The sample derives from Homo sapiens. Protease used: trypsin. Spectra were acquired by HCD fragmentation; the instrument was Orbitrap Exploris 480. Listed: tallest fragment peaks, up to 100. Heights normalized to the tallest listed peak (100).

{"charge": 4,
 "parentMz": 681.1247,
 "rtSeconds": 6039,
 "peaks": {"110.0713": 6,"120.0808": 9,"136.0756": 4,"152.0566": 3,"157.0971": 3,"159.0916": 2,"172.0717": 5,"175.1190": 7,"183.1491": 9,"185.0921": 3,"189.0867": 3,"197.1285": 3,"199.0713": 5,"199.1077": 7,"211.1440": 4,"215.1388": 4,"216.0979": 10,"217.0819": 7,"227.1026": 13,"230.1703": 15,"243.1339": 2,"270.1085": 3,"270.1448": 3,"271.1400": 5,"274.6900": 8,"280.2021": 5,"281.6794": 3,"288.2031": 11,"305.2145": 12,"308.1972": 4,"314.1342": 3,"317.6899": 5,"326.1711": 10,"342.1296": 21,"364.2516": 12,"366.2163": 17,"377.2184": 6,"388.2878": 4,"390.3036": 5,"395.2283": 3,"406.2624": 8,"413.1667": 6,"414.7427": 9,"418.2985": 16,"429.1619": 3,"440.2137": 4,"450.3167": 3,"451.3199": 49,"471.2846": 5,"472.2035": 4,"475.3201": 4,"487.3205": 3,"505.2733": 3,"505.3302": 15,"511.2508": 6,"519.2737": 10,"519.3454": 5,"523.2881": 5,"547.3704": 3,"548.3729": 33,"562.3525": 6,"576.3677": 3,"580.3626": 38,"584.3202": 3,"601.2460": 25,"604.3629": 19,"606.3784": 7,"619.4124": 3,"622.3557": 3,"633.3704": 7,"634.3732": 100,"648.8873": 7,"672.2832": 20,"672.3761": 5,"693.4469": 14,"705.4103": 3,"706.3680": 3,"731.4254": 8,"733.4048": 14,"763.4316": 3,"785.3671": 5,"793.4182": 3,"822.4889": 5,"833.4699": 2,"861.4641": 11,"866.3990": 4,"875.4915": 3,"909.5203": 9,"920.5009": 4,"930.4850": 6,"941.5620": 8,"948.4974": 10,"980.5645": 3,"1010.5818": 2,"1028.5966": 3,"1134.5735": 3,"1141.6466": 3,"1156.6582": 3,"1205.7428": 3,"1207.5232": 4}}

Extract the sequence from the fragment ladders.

The precursor m/z of 681.1247 at charge 4+ translates to a neutral mass of 2720.470 Da.

We read the y series from the C-terminus, starting from water plus a proton (19.018):
y1 451.3199: +432.3021 = K(+304.21)
y2 580.3626: +129.0427 = E
y3 693.4469: +113.0843 = L/I
y4 822.4889: +129.0420 = E
y5 909.5203: +87.0314 = S
y6 980.5645: +71.0442 = A
MH+ minus the last y ion: 1740.91 = a stretch that the mass alone does not identify

b ladder (N-terminus first), start = proton (1.007):
b1 406.2624: +405.2551 = T with the terminal +304.21
b2 505.3302: +99.0678 = V
b3 634.3732: +129.0430 = E
b4 731.4254: +97.0522 = P
b6 941.5620: +210.1366 = possibly L/I + P
b7 1028.5966: +87.0346 = S
b8 1156.6582: +128.0616 = Q

Given the precursor mass, the b ion at 1156.6582 and the y ion at 980.5645 break bonds that are 585.26 apart: a stretch that the mass alone does not identify

These singly charged ions give only part of the sequence: (+304.21)-TVEP[gap 210.1366]SQ[gap 585.26]ASELEK(+304.21). L is written for L/I.

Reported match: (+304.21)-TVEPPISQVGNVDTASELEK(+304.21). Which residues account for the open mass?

210.1366 = PI (calculated 210.137)
585.26 = VGNVDT (calculated 585.276)
The whole peptide comes to 2720.473 Da, against 2720.470 measured.

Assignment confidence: very high
What each peak is:
m/z 451.3199: y1 +K(+304.21)
m/z 580.3626: y2 +E
m/z 693.4469: y3 +L
m/z 822.4889: y4 +E
m/z 909.5203: y5 +S
m/z 980.5645: y6 +A
m/z 406.2624: b1 +(+304.21)-T
m/z 505.3302: b2 +V
m/z 634.3732: b3 +E
m/z 731.4254: b4 +P
m/z 941.5620: b6 +PI
m/z 1028.5966: b7 +S
m/z 1156.6582: b8 +Q
m/z 562.3525: y2-H2O
m/z 281.6794: y2-H2O++
m/z 487.3205: b2-H2O
m/z 1010.5818: b7-H2O
m/z 606.3784: a3
m/z 271.1400: int(VGN)
m/z 308.1972: int(PPI)
m/z 326.1711: int(VEP)
m/z 395.2283: int(PPIS)
m/z 523.2881: int(PPISQ)
m/z 622.3557: int(PPISQV)
m/z 305.2145: intact tag